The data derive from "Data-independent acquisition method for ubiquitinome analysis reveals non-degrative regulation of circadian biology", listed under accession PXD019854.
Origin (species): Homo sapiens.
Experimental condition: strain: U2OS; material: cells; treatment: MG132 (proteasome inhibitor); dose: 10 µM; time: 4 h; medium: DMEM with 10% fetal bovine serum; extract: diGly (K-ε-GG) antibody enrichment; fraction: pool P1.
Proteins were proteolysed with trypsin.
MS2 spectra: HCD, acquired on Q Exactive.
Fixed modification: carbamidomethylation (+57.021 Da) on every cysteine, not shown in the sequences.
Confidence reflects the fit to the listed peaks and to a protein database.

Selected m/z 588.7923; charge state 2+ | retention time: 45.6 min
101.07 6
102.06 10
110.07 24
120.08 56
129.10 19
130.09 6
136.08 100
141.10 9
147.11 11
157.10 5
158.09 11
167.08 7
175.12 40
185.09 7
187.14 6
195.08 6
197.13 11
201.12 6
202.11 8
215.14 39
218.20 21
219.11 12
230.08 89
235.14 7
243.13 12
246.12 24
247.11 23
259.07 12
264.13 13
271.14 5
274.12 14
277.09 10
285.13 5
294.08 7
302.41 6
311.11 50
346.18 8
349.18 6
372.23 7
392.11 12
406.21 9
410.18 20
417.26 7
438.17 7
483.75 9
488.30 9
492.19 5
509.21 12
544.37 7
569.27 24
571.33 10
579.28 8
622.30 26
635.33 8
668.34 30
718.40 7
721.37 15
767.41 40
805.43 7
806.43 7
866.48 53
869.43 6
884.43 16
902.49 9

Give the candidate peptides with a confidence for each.
YM(+15.99)VVVYSSGR
Assignment confidence: confident, 99%

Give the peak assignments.
175.12  y1
406.21  y4
569.27  y5
285.13  y5²⁺
668.34  y6
767.41  y7
866.48  y8
311.11  b2
410.18  b3
158.09  y1-NH3
247.11  b2-CH4SO
346.18  b3-CH4SO
136.08  imm(Y)

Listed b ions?
b2 and b3.